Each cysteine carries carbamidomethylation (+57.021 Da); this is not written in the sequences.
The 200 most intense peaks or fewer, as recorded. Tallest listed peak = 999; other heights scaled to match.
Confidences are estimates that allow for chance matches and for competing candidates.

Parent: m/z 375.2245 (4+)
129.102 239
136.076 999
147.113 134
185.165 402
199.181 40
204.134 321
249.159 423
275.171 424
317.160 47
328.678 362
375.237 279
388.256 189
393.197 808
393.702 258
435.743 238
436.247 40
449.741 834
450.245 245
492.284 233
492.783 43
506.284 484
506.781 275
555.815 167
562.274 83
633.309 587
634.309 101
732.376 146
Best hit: IRRDDEIIVIAGK [0.99]
Molecular formula: C65H116N20O20
Bonds covered: 8 of 12
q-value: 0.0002
Protein match: Large ribosomal subunit protein uL24 (rplX, Q88QM4)
Position in protein: 4-16
Order not shown by the fragments: I1-D5
Peak identities: y1 147.113, y2 204.134, y3 275.171, y4 388.256, b5(2+) 328.678, b6(2+) 393.197, b7(2+) 449.741, b8(2+) 506.284, b9(2+) 555.815, y1-H2O 129.102, b6(2+)+i 393.702, b7(2+)+i 450.245, b8(2+)+i 506.781

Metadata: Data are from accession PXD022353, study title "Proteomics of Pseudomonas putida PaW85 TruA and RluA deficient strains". The origin of the sample is Pseudomonas putida KT2440. Sample conditions: strain: PaW85 (KT2440 isogenic); material: whole cells; genotype: rluA deletion; medium: M9 glucose + casamino acids; time: mid-log phase. The proteins had been digested by trypsin. Mass spectrometer: LTQ Orbitrap XL.